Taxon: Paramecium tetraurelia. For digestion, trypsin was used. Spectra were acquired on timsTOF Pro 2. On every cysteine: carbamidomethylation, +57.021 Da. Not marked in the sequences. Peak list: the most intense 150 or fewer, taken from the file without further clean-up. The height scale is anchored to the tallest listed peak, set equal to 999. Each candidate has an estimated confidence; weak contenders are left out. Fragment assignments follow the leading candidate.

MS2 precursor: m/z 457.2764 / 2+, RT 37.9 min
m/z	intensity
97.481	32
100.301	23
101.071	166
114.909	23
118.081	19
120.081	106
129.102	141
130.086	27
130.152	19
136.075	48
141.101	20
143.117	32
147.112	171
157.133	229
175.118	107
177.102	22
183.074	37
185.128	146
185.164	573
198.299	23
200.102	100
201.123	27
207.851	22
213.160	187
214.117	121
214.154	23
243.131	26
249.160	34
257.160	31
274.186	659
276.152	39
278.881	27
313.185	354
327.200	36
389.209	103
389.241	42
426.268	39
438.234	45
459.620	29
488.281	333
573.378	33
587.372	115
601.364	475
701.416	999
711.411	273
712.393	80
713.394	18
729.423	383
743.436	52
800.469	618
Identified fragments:
* 175.118 = y1 +R
* 274.186 = y2 +V
* 389.209 = y3 +D
* 488.281 = y4 +V
* 601.364 = y5 +I
* 729.423 = y6 +Q
* 185.128 = b2 +LA
* 313.185 = b3 +Q
* 426.268 = b4 +I
* 257.160 = y2-NH3
* 711.411 = y6-H2O
* 712.393 = y6-NH3
* 157.133 = a2
* 185.164 = internal IV-CO
* 200.102 = internal AQ
* 213.160 = internal IV
* 101.071 = Q immonium
* 713.394 = y6-NH3 13C
Possible peptides:
1) LAQIVDVR 0.99
Modifications: none
Elemental formula: C40H72N12O12
Calculated monoisotopic mass: 912.5393 Da
Intensity explained: 58%
Backbone bonds with an ion: 6 of 7
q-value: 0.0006
Order not shown by the fragments: L1-A2